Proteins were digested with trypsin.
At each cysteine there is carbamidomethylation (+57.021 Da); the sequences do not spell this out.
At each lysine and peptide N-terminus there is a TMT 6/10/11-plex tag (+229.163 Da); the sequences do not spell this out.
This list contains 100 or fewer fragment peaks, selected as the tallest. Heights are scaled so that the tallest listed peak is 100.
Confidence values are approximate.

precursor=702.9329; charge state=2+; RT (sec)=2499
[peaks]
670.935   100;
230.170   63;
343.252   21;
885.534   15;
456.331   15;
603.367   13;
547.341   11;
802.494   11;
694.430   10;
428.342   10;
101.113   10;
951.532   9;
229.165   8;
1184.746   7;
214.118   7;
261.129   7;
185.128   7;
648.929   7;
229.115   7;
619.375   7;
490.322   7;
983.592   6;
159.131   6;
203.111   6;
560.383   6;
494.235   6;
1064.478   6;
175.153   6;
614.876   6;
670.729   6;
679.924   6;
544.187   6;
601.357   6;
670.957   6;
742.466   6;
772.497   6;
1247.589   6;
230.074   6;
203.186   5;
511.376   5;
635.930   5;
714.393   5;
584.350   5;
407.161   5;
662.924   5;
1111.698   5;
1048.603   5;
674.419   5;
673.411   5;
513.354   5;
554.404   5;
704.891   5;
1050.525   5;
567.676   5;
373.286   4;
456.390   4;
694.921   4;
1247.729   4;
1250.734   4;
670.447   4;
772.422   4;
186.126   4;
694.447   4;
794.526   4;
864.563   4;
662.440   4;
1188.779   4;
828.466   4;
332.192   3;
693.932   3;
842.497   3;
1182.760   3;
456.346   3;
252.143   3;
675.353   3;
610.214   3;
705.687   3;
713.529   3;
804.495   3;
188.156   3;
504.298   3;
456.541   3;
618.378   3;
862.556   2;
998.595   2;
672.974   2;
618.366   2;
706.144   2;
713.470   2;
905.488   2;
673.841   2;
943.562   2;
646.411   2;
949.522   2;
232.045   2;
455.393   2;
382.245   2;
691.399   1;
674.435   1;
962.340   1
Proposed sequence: LIM[Oxidation]ALAGNK (confidence 99%)
Chemical formula: C57[13C]8H115N13[15N]2O16S
Matched intensity: 45%
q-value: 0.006
Peaks accounted for:
ion	m/z
y2	490.322
y3	547.341
y4	618.378
y6	802.494
y7	949.522
b1	343.252
b2	456.331
b3	603.367
b4	674.419
y4-NH3	601.357
y7-CH4SO	885.534
b6-CH4SO	794.526
a2	428.342
a4	646.411
p-CH4SO²⁺	670.935
p-H2O²⁺	693.932
p-NH3²⁺	694.430
intact tag	230.170